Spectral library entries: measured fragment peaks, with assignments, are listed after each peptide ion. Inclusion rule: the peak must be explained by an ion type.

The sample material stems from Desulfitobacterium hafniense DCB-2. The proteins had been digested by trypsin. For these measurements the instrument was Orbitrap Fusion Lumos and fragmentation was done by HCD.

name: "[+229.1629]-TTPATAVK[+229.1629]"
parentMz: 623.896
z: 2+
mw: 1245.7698
productMz: [141.103,169.098,230.171,252.135,270.146,303.225,331.220,341.184,376.278,404.273,414.257,432.268,440.253,475.347,546.385,572.365,600.360,614.891,647.433,673.412,701.408,718.471,744.449,754.435,772.445,797.513,815.524,871.514,916.572]
int: [4.2,5.8,100.0,8.2,11.6,21.6,40.9,12.7,52.2,21.2,8.1,35.8,4.7,24.6,18.3,7.1,11.9,4.7,21.9,7.8,19.5,11.1,6.9,4.7,20.5,4.3,57.2,9.3,12.9]
annotation: ["internal-PA-CO","internal-PA","intact tag","internal-TPA-H2O","internal-TPA","a1","b1","internal-PATA","y1","a2","b2-H2O","b2","internal-PATAV","y2","y3","a4","b4","parent-H2O++","y4","a5","b5","y5","a6","b6-H2O","b6","y6-H2O","y6","b7","y7"]
Confidence in the match: high, 99%

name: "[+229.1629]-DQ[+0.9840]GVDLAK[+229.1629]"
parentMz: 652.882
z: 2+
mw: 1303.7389
productMz: [230.172,345.200,376.279,446.248,447.316,474.244,531.265,560.402,602.339,630.334,675.429,745.362,831.519,858.447,960.565]
int: [100.0,14.5,50.4,9.2,12.0,7.4,4.4,29.6,4.7,4.8,10.8,24.5,7.9,5.9,5.6]
annotation: ["intact tag","b1","y1","a2","y2","b2","b3","y3","a4","b4","y4","b5","y6","b6","y7"]
Confidence in the match: high, 99%

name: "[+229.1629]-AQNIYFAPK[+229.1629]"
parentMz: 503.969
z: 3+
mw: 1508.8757
productMz: [120.082,136.077,230.172,237.170,273.214,283.146,301.210,311.141,376.279,401.274,429.269,473.332,498.291,515.318,526.287,526.359,543.313,544.370,628.403,656.398,691.440,791.468,802.436,819.462,854.504,938.537,966.532]
int: [31.8,49.8,31.6,19.2,2.5,6.3,9.6,2.5,39.2,2.9,26.2,91.9,3.4,14.1,2.3,1.2,100.0,15.7,24.9,56.3,11.2,5.2,1.4,27.7,3.2,1.9,2.9]
annotation: ["imm. F","imm. Y","intact tag","y2++","a1","internal-YF-CO","b1","internal-YF","y1","a2","b2","y2","parent-NH3+++","a3","b3-NH3","y3-H2O","b3","y3","a4","b4","y4","a5","b5-NH3","b5","y5","a6","b6"]
Confidence in the match: high, 99%